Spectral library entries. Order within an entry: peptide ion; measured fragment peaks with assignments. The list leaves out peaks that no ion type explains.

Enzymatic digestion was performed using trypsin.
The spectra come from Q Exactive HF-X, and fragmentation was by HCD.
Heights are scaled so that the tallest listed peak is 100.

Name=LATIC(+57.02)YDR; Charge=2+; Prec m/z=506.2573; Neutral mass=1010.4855
No.	m/z	relative abundance	Annotation
1	136.078	38	imm(Y)
2	157.136	52	a2+
3	173.094	6	internal AT
4	175.121	29	y1+
5	185.131	41	b2+
6	187.147	43	internal TI-CO
7	197.131	10	internal TI-H2O
8	215.142	12	internal TI
9	268.169	15	b3-H2O+
10	286.180	16	b3+
11	363.671	7	y5++
12	440.708	16	y7-H2O++
13	453.216	18	y3+
14	497.256	6	prec-H2O++
15	596.222	5	y4-NH3+
16	613.248	100	y4+
17	726.334	35	y5+
18	827.382	79	y6+
19	898.421	28	y7+
$$$$
Match probability: 0.99

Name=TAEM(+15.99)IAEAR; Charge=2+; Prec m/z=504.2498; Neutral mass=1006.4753
No.	m/z	relative abundance	Annotation
1	102.057	16	imm(E)
2	104.055	100	imm(M)
3	145.099	93	a2+
4	173.094	81	b2+
5	175.121	30	y1+
6	246.160	45	y2+
7	302.137	21	b3+
8	353.686	14	y6++
9	375.204	31	y3+
10	446.242	91	y4+
11	449.177	18	b4+
12	559.326	72	y5+
13	642.365	31	y6-CH4SO+
14	706.366	45	y6+
15	835.411	41	y7+
$$$$
Match probability: 0.99

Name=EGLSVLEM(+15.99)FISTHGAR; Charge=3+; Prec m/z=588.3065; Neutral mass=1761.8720
No.	m/z	relative abundance	Annotation
1	102.057	10	a1+
2	120.083	19	imm(F)
3	159.115	24	internal SV-CO
4	169.063	19	b2-H2O+
5	173.131	13	internal LS-CO
6	175.121	12	y1+
7	183.115	9	internal LS-H2O
8	185.167	11	internal VL-CO
9	187.074	39	b2+
10	187.110	19	internal SV
11	201.126	11	internal LS
12	213.162	8	internal VL
13	215.142	20	internal LE-CO
14	243.137	20	internal LE
15	267.120	7	internal M(+15.99)F-CO
16	277.089	10	internal EM(+15.99)
17	282.149	19	b3-H2O+
18	295.115	7	internal M(+15.99)F
19	300.159	10	b3+
20	300.196	7	internal LSV
21	303.182	27	y3+
22	314.666	8	y6++
23	369.181	36	b4-H2O+
24	390.174	17	internal LEM(+15.99)
25	440.246	26	y4+
26	468.251	9	b5-H2O+
27	486.261	16	b5+
28	518.262	32	y9++
29	537.243	10	internal LEM(+15.99)F
30	541.291	22	y5+
31	550.784	10	y10-CH4SO++
32	573.778	24	y10-H2O++
33	582.784	31	y10++
34	607.328	34	y11-CH4SO++
35	628.324	100	y6+
36	639.327	75	y11++
37	656.860	9	y12-CH4SO++
38	688.862	18	y12++
39	700.379	13	y13-CH4SO++
40	732.377	22	y13++
41	741.410	41	y7+
42	888.479	42	y8+
43	971.515	13	y9-CH4SO+
44	1035.519	14	y9+
45	1164.559	10	y10+
$$$$
Match probability: 0.99

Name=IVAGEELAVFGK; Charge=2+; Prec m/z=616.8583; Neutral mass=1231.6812
No.	m/z	relative abundance	Annotation
1	120.082	14	imm(F)
2	129.104	14	y1-H2O+
3	147.115	15	y1+
4	185.167	100	a2+
5	186.126	12	y2-H2O+
6	213.163	55	b2+
7	341.221	9	b4+
8	351.208	17	y3+
9	450.279	8	y4+
10	521.314	9	y5+
11	949.510	14	y9+
12	1020.551	55	y10+
$$$$
Match probability: 0.99